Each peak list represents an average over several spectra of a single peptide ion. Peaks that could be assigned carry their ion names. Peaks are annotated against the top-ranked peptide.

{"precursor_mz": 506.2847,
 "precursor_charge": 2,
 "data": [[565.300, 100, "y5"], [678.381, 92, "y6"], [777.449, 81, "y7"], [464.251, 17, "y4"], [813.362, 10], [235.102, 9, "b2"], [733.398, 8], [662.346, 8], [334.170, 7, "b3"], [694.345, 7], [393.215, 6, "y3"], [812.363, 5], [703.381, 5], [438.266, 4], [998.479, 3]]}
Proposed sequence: AYVITAAFR, 0.99
Molecular formula: C48H74N12O12
Calculated mass: 1010.5549 Da
Order taken from the database: A1-Y2, A7-R9

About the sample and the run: The biological source of the sample is Zea mays. Ions fragmented via CID.